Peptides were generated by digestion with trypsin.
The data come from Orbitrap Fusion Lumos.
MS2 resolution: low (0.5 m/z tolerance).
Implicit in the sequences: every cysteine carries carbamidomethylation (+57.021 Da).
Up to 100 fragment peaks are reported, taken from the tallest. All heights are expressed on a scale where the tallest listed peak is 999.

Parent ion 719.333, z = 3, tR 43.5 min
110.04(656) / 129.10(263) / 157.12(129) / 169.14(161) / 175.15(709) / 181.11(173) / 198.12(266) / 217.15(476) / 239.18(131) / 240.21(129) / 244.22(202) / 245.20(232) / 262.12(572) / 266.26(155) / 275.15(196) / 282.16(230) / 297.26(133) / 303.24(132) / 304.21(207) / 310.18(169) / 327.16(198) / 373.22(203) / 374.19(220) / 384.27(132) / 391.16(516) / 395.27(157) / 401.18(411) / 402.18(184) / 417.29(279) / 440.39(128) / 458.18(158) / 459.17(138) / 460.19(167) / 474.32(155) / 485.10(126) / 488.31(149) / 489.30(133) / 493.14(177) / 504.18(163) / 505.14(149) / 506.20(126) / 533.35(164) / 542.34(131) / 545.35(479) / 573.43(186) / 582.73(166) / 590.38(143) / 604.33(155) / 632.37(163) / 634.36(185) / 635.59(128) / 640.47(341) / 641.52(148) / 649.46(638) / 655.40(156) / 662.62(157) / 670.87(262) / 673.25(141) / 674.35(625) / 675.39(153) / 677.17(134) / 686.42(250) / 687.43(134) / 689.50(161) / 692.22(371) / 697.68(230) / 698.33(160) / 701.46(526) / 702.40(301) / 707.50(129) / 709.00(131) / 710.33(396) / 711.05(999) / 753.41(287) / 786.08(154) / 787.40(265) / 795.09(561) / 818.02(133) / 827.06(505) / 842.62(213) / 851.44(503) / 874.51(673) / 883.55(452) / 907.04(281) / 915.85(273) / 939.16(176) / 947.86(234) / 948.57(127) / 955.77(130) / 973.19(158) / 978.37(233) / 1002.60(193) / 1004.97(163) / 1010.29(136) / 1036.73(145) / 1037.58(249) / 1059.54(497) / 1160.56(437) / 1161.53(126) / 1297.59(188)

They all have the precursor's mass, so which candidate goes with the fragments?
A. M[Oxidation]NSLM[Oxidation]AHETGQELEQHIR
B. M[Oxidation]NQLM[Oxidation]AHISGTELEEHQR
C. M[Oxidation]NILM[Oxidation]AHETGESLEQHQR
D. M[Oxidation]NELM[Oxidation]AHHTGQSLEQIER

Candidate D. b and y ions that find a matching peak: 5 for A, 12 for B, 11 for C and 21 for D.

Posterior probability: 99%
Marked peaks: 110.04 is immonium H, 157.12 is y1-H2O, 175.15 is y1, 262.12 is b2, 304.21 is y2, 391.16 is b3, 417.29 is y3, 504.18 is b4, 545.35 is y4, 649.46 is y11²⁺, 674.35 is y5, 675.39 is y5 13C, 753.41 is y13²⁺, 787.40 is y6, 827.06 is y14²⁺, 874.51 is y7, 883.55 is y15²⁺, 978.37 is b8-H2O, 1002.60 is y8, 1004.97 is y17²⁺, 1059.54 is y9, 1160.56 is y10, 1161.53 is y10 13C, 1297.59 is y11